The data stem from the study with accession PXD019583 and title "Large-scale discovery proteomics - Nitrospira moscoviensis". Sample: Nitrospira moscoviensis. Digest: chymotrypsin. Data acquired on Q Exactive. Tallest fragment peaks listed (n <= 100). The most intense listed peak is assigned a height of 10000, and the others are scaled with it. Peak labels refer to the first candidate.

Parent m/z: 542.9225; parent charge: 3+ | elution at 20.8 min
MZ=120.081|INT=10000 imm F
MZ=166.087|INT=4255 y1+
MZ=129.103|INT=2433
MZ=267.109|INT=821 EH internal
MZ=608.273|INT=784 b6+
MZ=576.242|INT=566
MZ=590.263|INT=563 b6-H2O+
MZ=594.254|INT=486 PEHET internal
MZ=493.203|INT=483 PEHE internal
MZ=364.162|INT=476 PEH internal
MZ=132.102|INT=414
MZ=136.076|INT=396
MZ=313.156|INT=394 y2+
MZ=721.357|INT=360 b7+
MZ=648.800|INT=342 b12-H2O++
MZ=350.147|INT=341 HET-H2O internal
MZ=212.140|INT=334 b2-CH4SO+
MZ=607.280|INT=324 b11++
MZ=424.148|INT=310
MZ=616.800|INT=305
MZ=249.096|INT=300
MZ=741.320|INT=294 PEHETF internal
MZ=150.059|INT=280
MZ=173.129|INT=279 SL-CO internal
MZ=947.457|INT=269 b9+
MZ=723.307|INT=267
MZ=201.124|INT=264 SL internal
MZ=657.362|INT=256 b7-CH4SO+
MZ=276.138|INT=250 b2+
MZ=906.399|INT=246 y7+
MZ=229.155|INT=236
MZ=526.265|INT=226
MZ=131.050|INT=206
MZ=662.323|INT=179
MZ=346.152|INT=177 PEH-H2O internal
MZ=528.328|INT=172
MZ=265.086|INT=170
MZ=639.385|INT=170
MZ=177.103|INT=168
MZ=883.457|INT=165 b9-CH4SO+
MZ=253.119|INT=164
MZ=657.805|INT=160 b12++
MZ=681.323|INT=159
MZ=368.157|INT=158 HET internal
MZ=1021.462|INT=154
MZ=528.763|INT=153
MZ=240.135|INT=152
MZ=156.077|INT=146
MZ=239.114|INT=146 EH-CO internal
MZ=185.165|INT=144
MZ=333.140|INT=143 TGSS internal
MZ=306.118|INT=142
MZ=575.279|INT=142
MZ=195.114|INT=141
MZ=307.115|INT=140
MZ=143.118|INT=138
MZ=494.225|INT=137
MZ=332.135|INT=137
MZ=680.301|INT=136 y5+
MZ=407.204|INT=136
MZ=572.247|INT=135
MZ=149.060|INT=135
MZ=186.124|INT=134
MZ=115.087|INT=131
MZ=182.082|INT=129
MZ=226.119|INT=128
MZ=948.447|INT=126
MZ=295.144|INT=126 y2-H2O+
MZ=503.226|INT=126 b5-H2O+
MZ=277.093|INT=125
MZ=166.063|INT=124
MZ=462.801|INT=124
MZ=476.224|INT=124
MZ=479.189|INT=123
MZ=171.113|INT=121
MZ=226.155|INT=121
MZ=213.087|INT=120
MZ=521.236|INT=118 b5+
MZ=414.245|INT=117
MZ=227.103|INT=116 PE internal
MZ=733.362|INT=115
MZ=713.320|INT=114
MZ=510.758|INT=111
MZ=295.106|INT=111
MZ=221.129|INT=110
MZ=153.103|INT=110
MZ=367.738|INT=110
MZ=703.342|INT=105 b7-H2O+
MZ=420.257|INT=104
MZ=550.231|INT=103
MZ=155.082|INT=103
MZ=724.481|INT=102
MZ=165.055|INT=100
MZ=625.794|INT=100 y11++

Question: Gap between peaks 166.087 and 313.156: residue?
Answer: The spacing comes out at 147.069. That corresponds to phenylalanine (F), residue mass 147.068.

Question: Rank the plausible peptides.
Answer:
  KM[+15.9949]TGSSLPEHETFF	very strong, 99%

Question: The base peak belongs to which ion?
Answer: You are looking at imm F at m/z 120.081, which corresponds to the immonium ion of phenylalanine.

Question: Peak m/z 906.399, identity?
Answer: Peak m/z 906.399 -> y7+: the last 7 residues (PEHETFF), charge 1+.